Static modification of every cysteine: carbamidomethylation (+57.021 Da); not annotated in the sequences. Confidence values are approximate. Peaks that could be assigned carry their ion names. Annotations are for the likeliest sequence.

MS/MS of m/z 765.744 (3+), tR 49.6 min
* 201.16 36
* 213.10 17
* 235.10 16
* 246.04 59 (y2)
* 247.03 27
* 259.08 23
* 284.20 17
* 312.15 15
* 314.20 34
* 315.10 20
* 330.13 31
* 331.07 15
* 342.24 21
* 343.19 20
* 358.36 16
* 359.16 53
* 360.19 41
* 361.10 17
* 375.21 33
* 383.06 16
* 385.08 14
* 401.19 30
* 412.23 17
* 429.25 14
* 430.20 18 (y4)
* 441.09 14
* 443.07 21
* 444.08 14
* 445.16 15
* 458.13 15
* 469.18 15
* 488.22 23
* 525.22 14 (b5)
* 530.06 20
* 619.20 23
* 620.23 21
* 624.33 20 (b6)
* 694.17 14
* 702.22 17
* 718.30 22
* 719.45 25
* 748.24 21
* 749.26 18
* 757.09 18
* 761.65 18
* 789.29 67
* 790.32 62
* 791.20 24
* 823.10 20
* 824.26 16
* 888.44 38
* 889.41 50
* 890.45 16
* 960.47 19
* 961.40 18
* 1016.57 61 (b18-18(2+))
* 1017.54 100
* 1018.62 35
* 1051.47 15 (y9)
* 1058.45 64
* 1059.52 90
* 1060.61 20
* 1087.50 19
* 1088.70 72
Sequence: KIAVLVTDQFEDIEYTSPVK
Posterior probability: 0.90
Modified residues: none
Formula: C105H167N23O34
Cleavages seen: 5 of 19
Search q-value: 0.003
Source protein: Putative cysteine protease YraA (yraA, O06006)
Taxon: Bacillus subtilis
Precursor neutral mass: 2294.210 Da
Residues whose order the peaks leave open: K1-L5, T7-E11, D12-T16, S17-P18, V19-K20

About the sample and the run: Sample from Bacillus subtilis subsp. subtilis NCIB 3610 = ATCC 6051 = DSM 10. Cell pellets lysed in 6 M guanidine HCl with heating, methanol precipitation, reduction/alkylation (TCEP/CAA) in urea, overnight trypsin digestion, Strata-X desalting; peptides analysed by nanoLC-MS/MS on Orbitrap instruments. Conditions of this sample: strain: NCIB 3610; material: pellicle biofilm cells; time: 28 h. Proteolysis was carried out with trypsin. Frag. method: HCD. Fragment tolerance: 0.5 m/z.